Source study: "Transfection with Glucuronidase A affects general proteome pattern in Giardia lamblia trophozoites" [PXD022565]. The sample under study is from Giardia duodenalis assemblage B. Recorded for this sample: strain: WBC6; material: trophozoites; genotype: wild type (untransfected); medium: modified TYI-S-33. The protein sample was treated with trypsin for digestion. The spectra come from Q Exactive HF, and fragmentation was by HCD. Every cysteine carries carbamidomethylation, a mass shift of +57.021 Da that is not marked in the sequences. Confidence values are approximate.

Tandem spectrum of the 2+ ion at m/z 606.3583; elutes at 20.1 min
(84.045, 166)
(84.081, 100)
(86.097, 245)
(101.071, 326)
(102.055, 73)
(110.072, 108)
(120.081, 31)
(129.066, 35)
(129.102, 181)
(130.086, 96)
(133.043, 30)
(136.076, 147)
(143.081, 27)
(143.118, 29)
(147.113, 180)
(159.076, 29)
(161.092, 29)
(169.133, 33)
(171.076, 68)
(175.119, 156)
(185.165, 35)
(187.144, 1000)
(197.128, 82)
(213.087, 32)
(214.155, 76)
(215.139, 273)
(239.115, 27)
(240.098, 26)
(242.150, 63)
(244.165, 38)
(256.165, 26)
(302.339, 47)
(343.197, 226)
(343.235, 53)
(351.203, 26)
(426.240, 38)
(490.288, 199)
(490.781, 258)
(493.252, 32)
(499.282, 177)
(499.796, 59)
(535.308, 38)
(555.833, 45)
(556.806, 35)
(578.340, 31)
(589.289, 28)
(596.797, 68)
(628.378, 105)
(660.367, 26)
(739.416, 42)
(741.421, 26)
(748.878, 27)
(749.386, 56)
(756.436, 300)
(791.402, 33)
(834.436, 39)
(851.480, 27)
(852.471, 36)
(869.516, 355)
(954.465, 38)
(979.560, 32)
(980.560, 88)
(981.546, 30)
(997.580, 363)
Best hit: TIQIQERPVK
Estimated confidence: 0.99
PTMs: none
Precursor mass error: -1.1 ppm
Explained intensity: 74%
Bond coverage: 7 of 9
Taxon: Giardia duodenalis
Observed mass: 1210.702 Da
Order not shown by the fragments: E6-R7, P8-V9
Peak identities:
* 187.14 = a2
* 997.58 = y8
* 869.52 = y7
* 101.07 = Imm-Q
* 756.44 = y6
* 215.14 = b2
* 490.78 = y8-NH3(2+)
* 86.10 = Imm-L/I
* 343.20 = b3
* 490.29 = y8-H2O(2+)
* 129.10 = y1-H2O
* 147.11 = y1
* 84.05 = Imm-E-H2O
* 628.38 = y5
* 84.08 = Imm-K-NH3
* 130.09 = y1-NH3
* 980.56 = y8-NH3
* 197.13 = b2-H2O
* 214.16 = internal IQ-CO
* 102.06 = Imm-E
* 242.15 = internal IQ
* 343.24 = y3
* 555.83 = y9(2+)
* 739.42 = y6-NH3
* 426.24 = b7-H2O(2+)
* 979.56 = y8-H2O
* 851.48 = b7-H2O